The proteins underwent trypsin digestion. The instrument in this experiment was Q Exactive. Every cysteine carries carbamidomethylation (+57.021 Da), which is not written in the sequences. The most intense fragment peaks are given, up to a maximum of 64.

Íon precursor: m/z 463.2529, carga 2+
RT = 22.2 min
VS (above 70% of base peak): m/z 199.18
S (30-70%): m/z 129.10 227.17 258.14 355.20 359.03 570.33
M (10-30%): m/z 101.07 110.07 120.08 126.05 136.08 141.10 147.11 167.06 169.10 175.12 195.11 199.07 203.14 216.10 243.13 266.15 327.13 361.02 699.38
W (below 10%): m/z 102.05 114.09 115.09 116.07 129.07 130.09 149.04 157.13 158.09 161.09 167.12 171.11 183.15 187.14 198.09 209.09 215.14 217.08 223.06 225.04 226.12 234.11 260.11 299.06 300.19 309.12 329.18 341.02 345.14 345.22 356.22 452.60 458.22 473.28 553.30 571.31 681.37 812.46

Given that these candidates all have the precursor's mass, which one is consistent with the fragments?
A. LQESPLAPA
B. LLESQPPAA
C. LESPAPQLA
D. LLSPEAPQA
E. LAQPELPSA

Candidate B. Looking at matched b and y ions, we get 2 for A, 6 for B, 2 for C, 1 for D and 0 for E.

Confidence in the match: 98%
Annotated peaks: {"161.09": "y2", "258.14": "y3", "355.20": "y4", "227.17": "b2", "356.22": "b3", "571.31": "b5", "553.30": "b5-H2O", "199.18": "a2", "266.15": "PPA internal", "327.13": "ESQ-H2O internal", "345.14": "ESQ internal", "458.22": "LESQ internal", "101.07": "imm(Q)", "102.05": "imm(E)"}